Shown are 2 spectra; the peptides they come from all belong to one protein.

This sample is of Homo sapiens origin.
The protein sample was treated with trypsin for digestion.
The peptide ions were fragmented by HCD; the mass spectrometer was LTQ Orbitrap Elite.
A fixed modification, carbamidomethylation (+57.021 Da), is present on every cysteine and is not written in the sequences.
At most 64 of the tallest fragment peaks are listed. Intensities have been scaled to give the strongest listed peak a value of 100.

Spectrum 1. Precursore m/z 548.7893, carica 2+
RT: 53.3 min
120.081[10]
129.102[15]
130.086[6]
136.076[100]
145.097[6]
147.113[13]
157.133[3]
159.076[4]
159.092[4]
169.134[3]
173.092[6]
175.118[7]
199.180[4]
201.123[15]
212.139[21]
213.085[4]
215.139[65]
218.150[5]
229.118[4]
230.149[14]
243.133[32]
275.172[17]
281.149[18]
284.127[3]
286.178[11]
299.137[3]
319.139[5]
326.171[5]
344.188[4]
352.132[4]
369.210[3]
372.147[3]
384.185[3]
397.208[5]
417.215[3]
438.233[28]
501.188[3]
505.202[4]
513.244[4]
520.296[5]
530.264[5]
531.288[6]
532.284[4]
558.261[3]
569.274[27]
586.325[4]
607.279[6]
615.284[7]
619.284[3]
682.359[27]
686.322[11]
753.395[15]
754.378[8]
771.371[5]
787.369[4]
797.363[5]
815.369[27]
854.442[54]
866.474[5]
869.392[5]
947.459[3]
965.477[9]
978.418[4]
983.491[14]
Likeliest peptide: LETALMYGAK, probability 0.99
Peak annotations: y1-H2O at 129.102; y1-NH3 at 130.086; Imm-Y at 136.076; internal TA-CO at 145.097; y1 at 147.113; internal TA at 173.092; y2-NH3 at 201.123; a2 at 215.139; y2 at 218.150; b2 at 243.133; y3 at 275.172; internal TAL at 286.178; b3-H2O at 326.171; internal MYG at 352.132; b4-H2O at 397.208; internal TALM at 417.215; y4 at 438.233; y5 at 569.274; y6 at 682.359; y7 at 753.395; y8 at 854.442; y9-H2O at 965.477; y9 at 983.491

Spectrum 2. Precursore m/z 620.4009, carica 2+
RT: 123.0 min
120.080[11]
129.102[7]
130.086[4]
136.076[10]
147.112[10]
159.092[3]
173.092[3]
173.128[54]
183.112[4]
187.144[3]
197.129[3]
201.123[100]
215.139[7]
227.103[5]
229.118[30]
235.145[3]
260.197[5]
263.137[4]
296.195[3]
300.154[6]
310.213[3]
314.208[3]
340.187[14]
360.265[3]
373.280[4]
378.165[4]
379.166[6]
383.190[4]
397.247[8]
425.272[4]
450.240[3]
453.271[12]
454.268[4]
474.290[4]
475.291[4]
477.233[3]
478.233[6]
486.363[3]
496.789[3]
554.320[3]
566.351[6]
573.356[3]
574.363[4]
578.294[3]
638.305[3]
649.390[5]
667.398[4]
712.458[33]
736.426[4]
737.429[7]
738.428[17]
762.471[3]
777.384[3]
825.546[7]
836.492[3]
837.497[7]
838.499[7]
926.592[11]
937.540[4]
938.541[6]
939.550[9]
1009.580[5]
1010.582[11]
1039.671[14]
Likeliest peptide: TVLTIPEIIIK, probability 0.99
Peak annotations: y1-H2O at 129.102; y1-NH3 at 130.086; y1 at 147.112; a2 at 173.128; b2-H2O at 183.112; internal LT-CO at 187.144; internal LT-H2O at 197.129; b2 at 201.123; internal LT at 215.139; internal PE at 227.103; y2 at 260.197; b3-H2O at 296.195; b3 at 314.208; internal IPE at 340.187; y3 at 373.280; b4-H2O at 397.247; internal LTIP at 425.272; internal IPEI at 453.271; y4 at 486.363; internal PEIII at 566.351; y6 at 712.458; b7-H2O at 736.426; y7 at 825.546; y8 at 926.592; y9 at 1039.671

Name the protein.
Coagulation factor XIII A chain (F13A1, P00488).

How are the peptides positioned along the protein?
LETALMYGAK (495-504), TVLTIPEIIIK (626-636).

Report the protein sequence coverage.
The coverage comes to 21 of 732 residues, or 3%.